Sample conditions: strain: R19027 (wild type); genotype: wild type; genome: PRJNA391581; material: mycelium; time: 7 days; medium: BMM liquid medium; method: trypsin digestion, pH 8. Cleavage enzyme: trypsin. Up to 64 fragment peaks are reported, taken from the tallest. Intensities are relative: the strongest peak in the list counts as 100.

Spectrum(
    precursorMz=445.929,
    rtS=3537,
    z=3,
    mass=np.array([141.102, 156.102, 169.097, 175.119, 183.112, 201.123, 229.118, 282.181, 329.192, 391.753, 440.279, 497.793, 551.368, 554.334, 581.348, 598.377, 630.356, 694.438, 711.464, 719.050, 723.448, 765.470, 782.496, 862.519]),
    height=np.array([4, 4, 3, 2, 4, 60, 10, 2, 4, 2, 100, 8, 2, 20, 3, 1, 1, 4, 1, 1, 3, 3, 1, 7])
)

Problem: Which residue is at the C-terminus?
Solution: R = arginine.

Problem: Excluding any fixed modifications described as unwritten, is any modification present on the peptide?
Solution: None to report.

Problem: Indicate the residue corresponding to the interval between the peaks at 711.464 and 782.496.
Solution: gap=71.032; residue=alanine (A); residue mass=71.037

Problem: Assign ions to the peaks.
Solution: 175.119 = y(1) +R | 329.192 = y(3) +PG | 598.377 = y(5) +LR | 711.464 = y(6) +L | 782.496 = y(7) +A | 391.753 = y(7)++ | 440.279 = y(8)++ +P | 497.793 = y(9)++ +D | 554.334 = y(10)++ +L | 229.118 = b(2) +DI | 581.348 = y(5)-NH3 | 694.438 = y(6)-NH3 | 765.470 = y(7)-NH3 | 862.519 = y(8)-NH3 | 201.123 = a(2) | 141.102 = int. PA-CO | 169.097 = int. PA | 282.181 = int. PAL | 551.368 = int. PALLR

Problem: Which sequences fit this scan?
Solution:
1. DILDPALLRPGR [95%]

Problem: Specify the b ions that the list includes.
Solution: b2.

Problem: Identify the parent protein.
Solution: 26S proteasome regulatory subunit 8 homolog (SMACR_04125, A0A8S8ZHT0), residues 282 to 293; number of other genes with the same peptide: 1.